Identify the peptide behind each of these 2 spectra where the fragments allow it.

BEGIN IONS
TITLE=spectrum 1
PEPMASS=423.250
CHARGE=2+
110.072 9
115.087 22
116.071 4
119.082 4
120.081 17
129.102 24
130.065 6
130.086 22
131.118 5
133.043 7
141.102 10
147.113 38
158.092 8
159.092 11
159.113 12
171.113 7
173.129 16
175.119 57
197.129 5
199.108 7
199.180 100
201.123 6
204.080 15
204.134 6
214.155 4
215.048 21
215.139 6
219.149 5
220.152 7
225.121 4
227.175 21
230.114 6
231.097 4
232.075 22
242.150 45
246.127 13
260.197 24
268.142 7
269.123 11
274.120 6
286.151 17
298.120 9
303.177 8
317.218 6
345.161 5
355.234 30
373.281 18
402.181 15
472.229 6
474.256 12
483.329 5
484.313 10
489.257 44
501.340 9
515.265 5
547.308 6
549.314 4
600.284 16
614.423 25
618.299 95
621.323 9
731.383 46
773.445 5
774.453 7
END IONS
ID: AC(+57.02)LQLIK, probability 35% or AC(+57.02)LQLLK, probability 30% or AC(+57.02)IQLLK, probability 30%
The I/L forms fit the peaks equally well.
Peak annotations (top candidate):
| m/z | ion |
|---|---|
| 129.102 | y1-H2O+ |
| 130.086 | y1-NH3+ |
| 133.043 | immonium C(cam) |
| 147.113 | y1+ |
| 204.080 | a2+ |
| 232.075 | b2+ |
| 260.197 | y2+ |
| 345.161 | b3+ |
| 373.281 | y3+ |
| 483.329 | y4-H2O+ |
| 484.313 | y4-NH3+ |
| 501.340 | y4+ |
| 614.423 | y5+ |
| 774.453 | y6+ |

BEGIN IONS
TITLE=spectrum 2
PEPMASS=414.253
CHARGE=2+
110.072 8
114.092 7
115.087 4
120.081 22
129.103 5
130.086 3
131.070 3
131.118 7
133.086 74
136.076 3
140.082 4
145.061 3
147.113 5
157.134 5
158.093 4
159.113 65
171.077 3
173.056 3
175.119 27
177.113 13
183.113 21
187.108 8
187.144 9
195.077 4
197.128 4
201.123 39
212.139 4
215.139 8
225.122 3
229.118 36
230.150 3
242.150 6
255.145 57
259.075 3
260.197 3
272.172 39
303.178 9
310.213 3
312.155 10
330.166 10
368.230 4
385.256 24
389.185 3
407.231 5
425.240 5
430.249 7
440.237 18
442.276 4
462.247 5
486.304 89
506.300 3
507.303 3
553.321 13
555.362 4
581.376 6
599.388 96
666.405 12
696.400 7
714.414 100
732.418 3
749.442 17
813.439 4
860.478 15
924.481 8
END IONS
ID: IDITIPR, probability 50% or IDLTIPR, probability 50%
The I/L forms fit the peaks equally well.
Peak annotations (top candidate):
| m/z | ion |
|---|---|
| 158.093 | y1-NH3+ |
| 175.119 | y1+ |
| 187.144 | int. IT-CO |
| 197.128 | int. IT-H2O |
| 201.123 | a2+ |
| 215.139 | int. IT |
| 229.118 | b2+ |
| 255.145 | y2-NH3+ |
| 272.172 | y2+ |
| 312.155 | int. DIT-H2O |
| 330.166 | int. DIT |
| 368.230 | y3-NH3+ |
| 385.256 | y3+ |
| 425.240 | b4-H2O+ |
| 486.304 | y4+ |
| 581.376 | y5-H2O+ |
| 599.388 | y5+ |
| 696.400 | y6-H2O+ |
| 714.414 | y6+ |

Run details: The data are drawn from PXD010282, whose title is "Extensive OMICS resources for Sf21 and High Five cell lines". The study's record names Spodoptera frugiperda and Trichoplusia ni. Recorded for this sample: strain: Sf21; material: cells; extract: tryptic peptides, high pH reversed-phase prefractionated; method: MaxQuant Andromeda peak list, HCD FTMS. The proteins were cleaved with trypsin. Fragments with a clear isotope pattern were recalculated as singly charged ions.